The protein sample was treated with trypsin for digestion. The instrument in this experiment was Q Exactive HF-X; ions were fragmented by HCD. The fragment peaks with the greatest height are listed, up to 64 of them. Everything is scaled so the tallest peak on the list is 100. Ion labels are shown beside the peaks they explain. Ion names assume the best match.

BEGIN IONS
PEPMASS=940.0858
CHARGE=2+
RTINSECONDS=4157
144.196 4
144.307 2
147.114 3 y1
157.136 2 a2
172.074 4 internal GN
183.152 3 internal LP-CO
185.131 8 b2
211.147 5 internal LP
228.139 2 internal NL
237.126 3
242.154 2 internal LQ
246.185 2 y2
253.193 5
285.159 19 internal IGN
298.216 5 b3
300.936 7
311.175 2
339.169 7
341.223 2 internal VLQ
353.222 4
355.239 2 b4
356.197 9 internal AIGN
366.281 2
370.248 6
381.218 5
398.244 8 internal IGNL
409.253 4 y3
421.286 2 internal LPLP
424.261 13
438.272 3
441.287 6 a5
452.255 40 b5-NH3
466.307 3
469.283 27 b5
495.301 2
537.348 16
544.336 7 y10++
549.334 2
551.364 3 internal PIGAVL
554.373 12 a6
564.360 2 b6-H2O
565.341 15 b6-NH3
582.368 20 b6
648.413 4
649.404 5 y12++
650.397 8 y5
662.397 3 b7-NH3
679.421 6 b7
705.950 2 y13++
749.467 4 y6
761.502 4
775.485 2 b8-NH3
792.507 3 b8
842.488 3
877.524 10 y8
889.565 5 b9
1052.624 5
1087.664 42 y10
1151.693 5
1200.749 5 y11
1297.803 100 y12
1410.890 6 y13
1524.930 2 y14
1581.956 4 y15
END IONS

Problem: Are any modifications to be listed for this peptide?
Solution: Nope.

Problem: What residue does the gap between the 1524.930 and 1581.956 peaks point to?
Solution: A difference of 57.026 is observed; it matches glycine (G), residue mass 57.021.

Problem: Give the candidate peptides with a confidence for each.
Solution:
  LAIGNLPLPIGAVLQYVK (prob. 0.99)